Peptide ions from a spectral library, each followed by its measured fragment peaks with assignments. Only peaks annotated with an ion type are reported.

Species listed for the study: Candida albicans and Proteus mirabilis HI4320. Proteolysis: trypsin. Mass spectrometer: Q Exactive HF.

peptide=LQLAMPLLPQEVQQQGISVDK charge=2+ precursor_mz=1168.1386
147.113 Th, 9 y1
225.123 Th, 14 b2-NH3
242.150 Th, 100 b2
262.139 Th, 14 y2
313.186 Th, 31 internal QLA
316.169 Th, 21 internal LAM
324.229 Th, 22 internal PLL
342.186 Th, 13 internal MPL
355.159 Th, 18 internal PQE
355.234 Th, 51 b3
426.273 Th, 32 b4
444.227 Th, 13 internal QLAM
448.243 Th, 19 y4
454.228 Th, 15 internal PQEV
557.310 Th, 9 b5
582.290 Th, 9 internal PQEVQ
618.347 Th, 14 y6
746.400 Th, 10 y7
1455.743 Th, 32 y13
1456.748 Th, 49 y13 iso1
Probability: 99%

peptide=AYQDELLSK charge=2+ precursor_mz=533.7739
129.102 Th, 37 y1-H2O
130.086 Th, 22 y1-NH3
136.075 Th, 100 immonium Y
147.113 Th, 23 y1
173.128 Th, 9 internal LS-CO
201.123 Th, 14 internal LS
207.113 Th, 38 a2
234.144 Th, 19 y2
235.108 Th, 5 b2
244.093 Th, 5 internal QD
245.077 Th, 11 internal DE
347.229 Th, 9 y3
358.161 Th, 9 internal DEL
373.136 Th, 9 internal QDE
460.313 Th, 6 y4
486.220 Th, 5 internal QDEL
589.355 Th, 5 y5
704.383 Th, 8 y6
815.416 Th, 8 y7-NH3
832.444 Th, 6 y7
Probability: 99%

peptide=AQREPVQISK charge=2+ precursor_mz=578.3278
129.102 Th, 97 y1-H2O
130.087 Th, 44 y1-NH3
147.113 Th, 51 y1
197.129 Th, 12 internal PV
200.103 Th, 10 b2
216.134 Th, 23 y2-H2O
234.145 Th, 78 y2
325.189 Th, 11 internal PVQ
347.230 Th, 19 y3
356.206 Th, 16 b3
485.246 Th, 31 b4
653.376 Th, 35 a6
681.369 Th, 77 b6
781.434 Th, 27 a7
809.428 Th, 100 b7
Probability: 99%

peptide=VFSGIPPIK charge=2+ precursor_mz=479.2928
120.081 Th, 100 immonium F
129.102 Th, 21 y1-H2O
130.086 Th, 10 y1-NH3
147.113 Th, 19 y1
219.148 Th, 27 a2
260.196 Th, 9 y2
308.196 Th, 10 internal IPP
357.248 Th, 14 y3
454.303 Th, 78 y4
711.441 Th, 10 y7
Probability: 99%

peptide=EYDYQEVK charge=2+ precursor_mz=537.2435
129.103 Th, 16 y1-H2O
130.087 Th, 16 y1-NH3
136.076 Th, 100 immonium Y
147.113 Th, 19 y1
240.097 Th, 5 internal QE-H2O
246.181 Th, 14 y2
251.102 Th, 15 internal YD-CO
258.109 Th, 10 internal QE
265.118 Th, 14 a2
275.103 Th, 10 b2-H2O
279.098 Th, 6 internal YD
292.130 Th, 7 internal YQ
357.217 Th, 11 y3-H2O
375.226 Th, 5 y3
407.156 Th, 7 internal DYQ
421.172 Th, 6 internal YQE
486.253 Th, 9 y4-NH3
666.347 Th, 6 y5
781.371 Th, 8 y6
Probability: 99%

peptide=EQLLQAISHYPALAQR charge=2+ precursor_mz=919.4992
136.075 Th, 18 immonium Y
175.119 Th, 33 y1
200.103 Th, 13 internal QA
240.097 Th, 44 b2-H2O
241.082 Th, 17 b2-NH3
242.150 Th, 17 internal QL
258.108 Th, 100 b2
303.179 Th, 14 y2
353.181 Th, 60 b3-H2O
371.192 Th, 51 b3
374.215 Th, 14 y3
466.267 Th, 20 b4-H2O
655.388 Th, 75 y6
683.369 Th, 13 b6
818.443 Th, 35 y7
955.505 Th, 32 y8
1042.542 Th, 66 y9
1155.620 Th, 29 y10
1226.664 Th, 32 y11
1354.703 Th, 20 y12
Probability: 99%